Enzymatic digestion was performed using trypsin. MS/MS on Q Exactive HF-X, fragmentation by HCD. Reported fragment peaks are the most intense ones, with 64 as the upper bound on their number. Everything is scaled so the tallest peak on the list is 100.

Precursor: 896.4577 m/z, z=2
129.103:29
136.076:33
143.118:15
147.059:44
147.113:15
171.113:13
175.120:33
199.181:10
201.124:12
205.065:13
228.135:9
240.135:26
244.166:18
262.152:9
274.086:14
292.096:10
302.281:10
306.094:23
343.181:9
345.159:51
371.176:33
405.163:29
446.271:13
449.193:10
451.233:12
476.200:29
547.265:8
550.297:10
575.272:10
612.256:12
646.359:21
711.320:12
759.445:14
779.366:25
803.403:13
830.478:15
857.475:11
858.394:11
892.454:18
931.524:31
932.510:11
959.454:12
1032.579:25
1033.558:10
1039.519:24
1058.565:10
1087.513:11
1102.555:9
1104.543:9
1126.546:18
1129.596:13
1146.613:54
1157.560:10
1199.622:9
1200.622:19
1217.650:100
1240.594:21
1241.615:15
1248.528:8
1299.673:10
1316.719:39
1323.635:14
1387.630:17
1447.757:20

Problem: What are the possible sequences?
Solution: AVC(pam)MVANTTAIAEALSR
Certainty: good, 90%

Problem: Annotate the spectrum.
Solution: [(143.118, "a2"), (171.113, "b2"), (175.120, "y1"), (201.124, "internal-LS"), (262.152, "y2"), (306.094, "internal-C(pam)M"), (345.159, "b3"), (405.163, "internal-VC(pam)M"), (446.271, "y4"), (476.200, "b4"), (575.272, "b5"), (646.359, "y6"), (759.445, "y7"), (830.478, "y8"), (931.524, "y9"), (1032.579, "y10"), (1129.596, "y11-17"), (1146.613, "y11"), (1200.622, "y12-17"), (1217.650, "y12"), (1316.719, "y13"), (1447.757, "y14")]

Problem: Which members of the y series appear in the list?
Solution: y1, y2, y4, y6, y7, y8, y9, y10, y11, y12, y13 and y14.

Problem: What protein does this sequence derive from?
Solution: Tubulin alpha chain (TUA, D8LPR8), residues 374 to 390.

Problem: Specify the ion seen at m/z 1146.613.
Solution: The peak at m/z 1146.613 comes from y11, that is, the last 11 residues (NTTAIAEALSR), charge 1+.

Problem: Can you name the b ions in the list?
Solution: b2, b3, b4 and b5.